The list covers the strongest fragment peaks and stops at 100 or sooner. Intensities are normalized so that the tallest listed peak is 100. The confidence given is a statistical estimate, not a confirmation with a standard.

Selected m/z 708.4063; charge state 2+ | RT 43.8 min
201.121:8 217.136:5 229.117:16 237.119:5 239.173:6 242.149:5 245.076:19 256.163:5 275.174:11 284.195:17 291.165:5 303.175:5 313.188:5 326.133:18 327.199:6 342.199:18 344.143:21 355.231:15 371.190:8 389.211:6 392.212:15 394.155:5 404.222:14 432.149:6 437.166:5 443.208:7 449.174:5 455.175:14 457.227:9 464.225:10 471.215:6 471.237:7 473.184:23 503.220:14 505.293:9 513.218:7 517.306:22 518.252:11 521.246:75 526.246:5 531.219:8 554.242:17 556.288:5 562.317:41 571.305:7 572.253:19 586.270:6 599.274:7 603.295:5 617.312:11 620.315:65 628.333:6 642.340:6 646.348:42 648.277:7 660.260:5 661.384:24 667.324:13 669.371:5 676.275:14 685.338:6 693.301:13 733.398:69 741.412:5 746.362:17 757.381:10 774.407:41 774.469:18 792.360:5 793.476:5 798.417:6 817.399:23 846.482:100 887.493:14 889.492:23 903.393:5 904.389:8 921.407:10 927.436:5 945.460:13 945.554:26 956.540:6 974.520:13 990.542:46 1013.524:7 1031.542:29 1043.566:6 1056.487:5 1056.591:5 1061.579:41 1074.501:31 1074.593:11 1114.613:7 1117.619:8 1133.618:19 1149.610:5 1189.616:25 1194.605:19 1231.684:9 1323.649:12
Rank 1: ALVAATDLVGLTSGK
ID confidence: 99%
Molecular formula: C62H110N16O21
Calculated mass: 1414.8031 Da
Bond coverage: 11 of 14
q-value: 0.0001
Observed mass: 1414.798 Da
Stretches of unproven order: A1-L2, S13-K15
Identified fragments: b3 at 284.195; y3 at 291.165; b4 at 355.231; y4 at 392.212; y5 at 505.293; y6 at 562.317; b7 at 642.340; y7 at 661.384; y8 at 774.469; y9 at 889.492; y10 at 990.542; y11-H2O at 1043.566; y11 at 1061.579; y12-H2O at 1114.613; y13 at 1231.684
Looks chimeric with: EVDEVLLVGGMTR (2+), giving b2 at 229.117; b3 at 344.143; y4 at 464.225; b4 at 473.184; y5 at 521.246; b5 at 572.253; y6 at 620.315; b6 at 685.338; y7 at 733.398; b7 at 798.417; y8 at 846.482; y9 at 945.554; y10 at 1074.593; y11 at 1189.616

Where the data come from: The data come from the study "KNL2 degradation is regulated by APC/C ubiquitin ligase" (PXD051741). This sample is of Arabidopsis thaliana origin. Sample conditions: extract: IgG bead affinity purification, in-gel tryptic digest. The proteins underwent trypsin digestion. Acquisition instrument: maXis.